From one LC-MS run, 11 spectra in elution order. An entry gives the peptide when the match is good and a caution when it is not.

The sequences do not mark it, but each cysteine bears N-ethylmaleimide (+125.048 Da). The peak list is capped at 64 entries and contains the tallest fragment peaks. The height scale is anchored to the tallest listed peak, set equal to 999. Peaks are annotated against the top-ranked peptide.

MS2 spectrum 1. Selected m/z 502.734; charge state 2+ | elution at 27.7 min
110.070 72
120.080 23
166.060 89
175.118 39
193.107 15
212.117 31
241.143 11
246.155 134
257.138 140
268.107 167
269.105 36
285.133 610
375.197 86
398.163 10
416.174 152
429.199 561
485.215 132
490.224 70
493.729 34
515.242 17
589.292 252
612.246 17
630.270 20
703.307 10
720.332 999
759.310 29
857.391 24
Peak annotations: 720.332 y6, 285.133 b2, 429.199 y7^2, 589.292 y5, 416.174 b3, 257.138 a2, 246.155 y2, 375.197 y3, 110.070 immonium H, 490.224 y4, 175.118 y1, 269.105 internal HM, 493.729 prec-H2O^2, 759.310 b6, 857.391 y7, 120.080 immonium F, 630.270 b5, 515.242 b4, 703.307 y6-NH3, 398.163 b3-H2O
Best candidate: FHMVDEAR - very high
Calculated monoisotopic mass: 1003.4546 Da | Share of listed intensity explained: 88% | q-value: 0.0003 | Order not shown by the fragments: none

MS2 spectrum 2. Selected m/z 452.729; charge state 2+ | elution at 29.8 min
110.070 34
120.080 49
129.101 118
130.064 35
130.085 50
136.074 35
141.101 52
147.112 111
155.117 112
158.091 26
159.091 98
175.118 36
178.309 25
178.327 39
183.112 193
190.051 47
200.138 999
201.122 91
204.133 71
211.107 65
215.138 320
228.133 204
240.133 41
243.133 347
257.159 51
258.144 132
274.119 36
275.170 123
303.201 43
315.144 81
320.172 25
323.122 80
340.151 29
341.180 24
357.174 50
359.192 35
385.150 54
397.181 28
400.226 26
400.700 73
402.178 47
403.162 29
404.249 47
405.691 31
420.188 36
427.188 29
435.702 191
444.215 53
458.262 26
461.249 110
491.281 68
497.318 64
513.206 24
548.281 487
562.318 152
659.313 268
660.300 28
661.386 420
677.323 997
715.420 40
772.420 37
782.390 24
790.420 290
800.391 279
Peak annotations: 200.138 a2, 677.323 y5, 548.281 y4, 243.133 internal LE, 215.138 internal LE-CO, 790.420 y6, 659.313 y5-H2O, 228.133 b2, 258.144 y2-NH3, 275.170 y2, 129.101 y1-H2O, 147.112 y1, 461.249 y3, 159.091 immonium W, 315.144 internal WQ, 211.107 b2-NH3, 385.150 internal ESW-H2O, 444.215 b4, 257.159 y2-H2O, 130.085 y1-NH3, 357.174 b3, 402.178 internal SWQ, 274.119 internal SW, 340.151 b3-NH3, 403.162 internal ESW, 427.188 b4-NH3, 660.300 y5-NH3
Best candidate: NLESWQK - very high
Calculated monoisotopic mass: 903.4450 Da | Share of listed intensity explained: 66% | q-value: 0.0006 | Order not shown by the fragments: none

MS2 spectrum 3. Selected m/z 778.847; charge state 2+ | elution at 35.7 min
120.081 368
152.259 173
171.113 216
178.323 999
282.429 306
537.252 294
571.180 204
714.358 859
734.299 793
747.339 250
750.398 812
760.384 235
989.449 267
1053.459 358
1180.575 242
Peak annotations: 120.081 immonium F, 1053.459 y11, 989.449 y11-CH4SO, 747.339 b8, 171.113 b2
Best candidate: VAFGEDGAGSSVGEM(+15.99)K - low

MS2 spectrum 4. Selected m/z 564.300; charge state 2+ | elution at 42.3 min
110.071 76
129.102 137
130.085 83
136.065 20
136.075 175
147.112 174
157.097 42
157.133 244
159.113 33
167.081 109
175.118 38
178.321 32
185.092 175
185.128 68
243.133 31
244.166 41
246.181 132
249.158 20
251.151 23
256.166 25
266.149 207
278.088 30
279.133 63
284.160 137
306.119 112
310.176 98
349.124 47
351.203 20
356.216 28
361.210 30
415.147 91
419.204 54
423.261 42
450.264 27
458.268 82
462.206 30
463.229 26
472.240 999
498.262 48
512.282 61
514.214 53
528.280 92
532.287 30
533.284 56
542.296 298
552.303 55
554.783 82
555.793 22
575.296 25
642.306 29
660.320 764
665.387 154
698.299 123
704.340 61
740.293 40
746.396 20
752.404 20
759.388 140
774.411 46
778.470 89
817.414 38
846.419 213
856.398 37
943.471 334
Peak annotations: 472.240 y9^2, 660.320 y6, 943.471 y9, 157.133 a2, 846.419 y8, 266.149 internal PSV-H2O, 185.092 internal PS, 147.112 y1, 759.388 y7, 284.160 internal PSV, 129.102 y1-H2O, 246.181 y2, 167.081 internal PS-H2O, 415.147 internal PSDD, 130.085 y1-NH3, 185.128 b2, 514.214 internal PSDDV, 157.097 internal PS-CO, 361.210 y3, 642.306 y6-H2O, 555.793 prec-NH3^2, 351.203 b4-H2O
Best candidate: ALPSVPSDDVK - very high
Calculated monoisotopic mass: 1126.5870 Da | Share of listed intensity explained: 62% | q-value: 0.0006 | Order not shown by the fragments: A1-L2, P6-D8

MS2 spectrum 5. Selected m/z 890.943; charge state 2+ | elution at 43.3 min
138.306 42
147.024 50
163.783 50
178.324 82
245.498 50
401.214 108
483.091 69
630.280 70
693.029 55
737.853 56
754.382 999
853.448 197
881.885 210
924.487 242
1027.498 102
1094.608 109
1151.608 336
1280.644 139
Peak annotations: 754.382 y6, 1151.608 y11, 924.487 y8, 853.448 y7, 1280.644 y12, 1094.608 y10, 401.214 y3, 1027.498 b12, 630.280 b7
Best candidate: IDGSGAEGGLAVPQQPER - high
Calculated monoisotopic mass: 1779.8751 Da | Share of listed intensity explained: 78% | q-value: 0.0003 | Order not shown by the fragments: I1-A6, G9-L10, P13-Q15, P16-R18

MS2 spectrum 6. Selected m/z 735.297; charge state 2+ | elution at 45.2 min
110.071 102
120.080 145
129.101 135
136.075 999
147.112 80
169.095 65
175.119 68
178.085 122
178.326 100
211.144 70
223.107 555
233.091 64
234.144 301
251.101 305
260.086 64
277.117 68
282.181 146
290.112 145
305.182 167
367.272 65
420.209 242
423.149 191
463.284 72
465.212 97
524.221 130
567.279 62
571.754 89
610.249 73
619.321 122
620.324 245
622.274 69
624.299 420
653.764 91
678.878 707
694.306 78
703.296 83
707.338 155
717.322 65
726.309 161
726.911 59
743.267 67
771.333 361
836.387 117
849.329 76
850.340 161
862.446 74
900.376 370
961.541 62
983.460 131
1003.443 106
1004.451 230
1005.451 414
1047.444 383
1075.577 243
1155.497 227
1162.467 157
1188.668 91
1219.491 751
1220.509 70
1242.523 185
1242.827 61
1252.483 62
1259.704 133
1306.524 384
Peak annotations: 136.075 immonium Y, 1219.491 y11, 223.107 a2, 624.299 y6, 1306.524 y12, 1047.444 y9, 900.376 y8, 771.333 y7, 251.101 b2, 234.144 y2, 420.209 y4, 1155.497 y11-CH4SO, 423.149 b4, 1242.523 y12-CH4SO, 305.182 y3, 1162.467 y10, 707.338 y7-CH4SO, 290.112 b3-H2O, 120.080 immonium F, 129.101 y1-H2O, 524.221 y9^2, 653.764 y12^2, 703.296 prec-CH4SO^2, 147.112 y1, 610.249 y11^2, 277.117 internal FE, 260.086 internal SGD, 233.091 b2-H2O, 567.279 y5
Best candidate: YSGDFEM(+15.99)GFDASK - very high
Calculated monoisotopic mass: 1468.5817 Da | Share of listed intensity explained: 61% | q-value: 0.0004 | Order not shown by the fragments: none

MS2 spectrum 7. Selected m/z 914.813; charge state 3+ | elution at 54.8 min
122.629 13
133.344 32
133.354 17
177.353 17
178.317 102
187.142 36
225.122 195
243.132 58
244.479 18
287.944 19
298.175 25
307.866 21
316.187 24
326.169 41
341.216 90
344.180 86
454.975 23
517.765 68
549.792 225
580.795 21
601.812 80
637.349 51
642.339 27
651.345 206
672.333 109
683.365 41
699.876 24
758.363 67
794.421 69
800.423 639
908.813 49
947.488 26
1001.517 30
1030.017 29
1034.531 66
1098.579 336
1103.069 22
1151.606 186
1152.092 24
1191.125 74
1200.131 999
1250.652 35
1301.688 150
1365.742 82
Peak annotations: 1200.131 y25^2, 800.423 y8-NH3, 1098.579 y11, 549.792 y11^2, 225.122 b2-H2O, 1151.606 y24^2, 341.216 y3, 344.180 b3, 1365.742 y14, 1191.125 y25-H2O^2, 1034.531 b11-H2O, 243.132 b2, 908.813 prec-H2O^3, 326.169 b3-H2O, 683.365 y14^2, 1250.652 y26^2, 1001.517 y10, 316.187 a3, 1103.069 y23^2
Best candidate: (+42.01)-SLTPPAASLTATHSPAVPPSSSSSKPPK - high
Calculated monoisotopic mass: 2741.4236 Da | Share of listed intensity explained: 72% | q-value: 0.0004 | Organism: Rhodotorula toruloides | Order not shown by the fragments: S1-L2, A6-S14, P15-V17, P19-K25, P26-K28

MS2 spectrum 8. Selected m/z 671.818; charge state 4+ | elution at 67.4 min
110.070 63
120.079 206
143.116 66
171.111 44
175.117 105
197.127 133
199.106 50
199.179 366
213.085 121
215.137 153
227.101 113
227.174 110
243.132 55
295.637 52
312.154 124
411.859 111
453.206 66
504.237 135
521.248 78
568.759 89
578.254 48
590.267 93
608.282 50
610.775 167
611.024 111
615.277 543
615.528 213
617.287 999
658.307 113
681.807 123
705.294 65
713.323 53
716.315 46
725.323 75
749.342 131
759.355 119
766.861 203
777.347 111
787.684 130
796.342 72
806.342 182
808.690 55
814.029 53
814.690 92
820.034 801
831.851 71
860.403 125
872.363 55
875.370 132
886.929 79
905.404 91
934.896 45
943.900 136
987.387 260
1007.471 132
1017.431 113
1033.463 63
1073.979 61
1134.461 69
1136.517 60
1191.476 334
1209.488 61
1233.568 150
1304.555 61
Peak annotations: 820.034 y21^3, 615.277 y21^4, 199.179 a2, 615.528 y21^4 iso1, 120.079 immonium F, 806.342 y6, 943.900 y16^2, 875.370 y15^2, 749.342 y19^3, 787.684 y20^3, 312.154 internal PDV, 1017.431 y17^2, 227.174 b2, 175.117 y1, 590.267 y4, 905.404 y7, 796.342 y13^2, 831.851 y14^2, 453.206 y3, 705.294 y5, 110.070 immonium H, 1033.463 y8, 1073.979 y18^2, 295.637 y4^2, 716.315 y18^3, 934.896 y16-H2O^2
Best candidate: LIPDVIFHSAGQDEEQVTDHYDR - low; LIPDVLFHSAGQDEEQVTDHYDR - very low
These differ only by I and L, which have the same mass.
Probably co-isolated: EIESHFM(+15.99)DFGLEPEFTTHNTMR (4+, m/z 671.80): 243.132 b2, 521.248 y4, 658.307 y5, 759.355 y6, 860.403 y7, 1007.471 y8, 1136.517 y9, 1209.488 b10, 1233.568 y10

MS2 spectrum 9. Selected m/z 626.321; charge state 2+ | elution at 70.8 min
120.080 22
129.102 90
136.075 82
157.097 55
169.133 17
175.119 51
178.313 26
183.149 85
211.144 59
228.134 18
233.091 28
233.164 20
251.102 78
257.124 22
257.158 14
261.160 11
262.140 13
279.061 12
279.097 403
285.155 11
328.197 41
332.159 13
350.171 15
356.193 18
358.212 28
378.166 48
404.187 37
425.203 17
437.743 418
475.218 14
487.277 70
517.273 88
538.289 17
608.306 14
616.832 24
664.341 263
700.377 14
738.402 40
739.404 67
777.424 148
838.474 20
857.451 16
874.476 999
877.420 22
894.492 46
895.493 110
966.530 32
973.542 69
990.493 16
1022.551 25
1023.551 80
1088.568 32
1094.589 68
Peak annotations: 874.476 y7, 437.743 y7^2, 279.097 b2, 664.341 y5, 777.424 y6, 517.273 y4, 183.149 internal PL-CO, 136.075 immonium Y, 251.102 a2, 487.277 y8^2, 973.542 y8, 211.144 internal PL, 175.119 y1, 378.166 b3, 404.187 y3, 1088.568 y9, 358.212 internal PLF, 120.080 immonium F, 233.164 internal LF-CO, 857.451 y7-NH3, 350.171 a3, 475.218 b4, 261.160 internal LF
Best candidate: YDVPLFINDR - very high
Calculated monoisotopic mass: 1250.6295 Da | Share of listed intensity explained: 76% | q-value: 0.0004 | Order not shown by the fragments: N8-D9
Probably co-isolated: GVAGAGVLSLYDK (2+, m/z 625.34): 157.097 b2, 228.134 b3, 262.140 y2, 285.155 b4, 356.193 b5, 425.203 y3, 538.289 y4, 738.402 y6, 894.492 y8, 1022.551 y10

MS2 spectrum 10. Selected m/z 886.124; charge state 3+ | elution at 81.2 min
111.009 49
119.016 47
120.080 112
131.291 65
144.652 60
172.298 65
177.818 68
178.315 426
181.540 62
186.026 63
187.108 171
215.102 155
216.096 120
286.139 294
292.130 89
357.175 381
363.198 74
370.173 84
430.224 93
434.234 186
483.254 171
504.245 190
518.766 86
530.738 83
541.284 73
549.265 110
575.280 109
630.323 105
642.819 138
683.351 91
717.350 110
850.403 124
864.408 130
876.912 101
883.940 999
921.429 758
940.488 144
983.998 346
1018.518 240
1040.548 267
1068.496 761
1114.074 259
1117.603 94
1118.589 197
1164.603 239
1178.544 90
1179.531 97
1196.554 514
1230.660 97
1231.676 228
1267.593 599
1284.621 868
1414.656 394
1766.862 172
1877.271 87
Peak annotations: 883.940 y17^2, 1284.621 y12, 1267.593 y12-NH3, 983.998 y19^2, 1040.548 y20^2, 1114.074 y21^2, 1164.603 y22^2, 1766.862 y17, 483.254 internal PASNI, 940.488 y18^2, 642.819 y12^2, 216.096 b2, 120.080 immonium F, 430.224 b4, 370.173 internal PASN
Best candidate: NTLTFLSIPASNIPPHFSSSETPAK - high
Calculated monoisotopic mass: 2655.3544 Da | Share of listed intensity explained: 39% | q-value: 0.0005 | Order not shown by the fragments: N1-T2, P9-I13, P14-K25

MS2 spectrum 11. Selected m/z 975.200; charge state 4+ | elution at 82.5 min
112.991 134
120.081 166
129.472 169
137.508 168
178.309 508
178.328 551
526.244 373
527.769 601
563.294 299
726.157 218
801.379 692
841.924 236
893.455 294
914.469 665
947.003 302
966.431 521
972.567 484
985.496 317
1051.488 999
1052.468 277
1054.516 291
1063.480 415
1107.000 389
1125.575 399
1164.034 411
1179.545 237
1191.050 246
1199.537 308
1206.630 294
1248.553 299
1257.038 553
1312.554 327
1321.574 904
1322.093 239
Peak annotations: 1051.488 y8, 1321.574 y23^2, 801.379 b8, 914.469 b9, 527.769 b11-H2O^2, 1257.038 y22^2, 1063.480 y18^2, 1164.034 y20^2, 1125.575 b12-H2O, 1107.000 y19^2, 526.244 y8^2, 1312.554 y23-H2O^2, 985.496 b10, 1199.537 y21^2, 563.294 b12-H2O^2, 1248.553 y22-NH3^2, 1054.516 b11-H2O, 1179.545 y9
Best candidate: SYLAHSAAIASALEDANSMQTDVESGVQPLEACHEK - high
Calculated monoisotopic mass: 3896.7833 Da | Share of listed intensity explained: 64% | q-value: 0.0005 | Order not shown by the fragments: S1-A8, S11-L13, M19-V27, P29-K36

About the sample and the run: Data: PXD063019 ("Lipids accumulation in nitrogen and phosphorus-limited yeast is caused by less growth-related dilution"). The study covers Yarrowia lipolytica and Rhodotorula toruloides. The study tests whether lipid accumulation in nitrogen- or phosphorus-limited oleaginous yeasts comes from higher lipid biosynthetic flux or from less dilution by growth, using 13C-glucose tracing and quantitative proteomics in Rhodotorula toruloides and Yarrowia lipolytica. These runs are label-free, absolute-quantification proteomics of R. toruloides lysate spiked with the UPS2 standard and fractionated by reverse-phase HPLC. Experimental condition: strain: IFO0880; material: cells; method: label-free data-dependent acquisition, Orbitrap Fusion Lumos. The proteins had been digested by trypsin. Acquired with HCD fragmentation.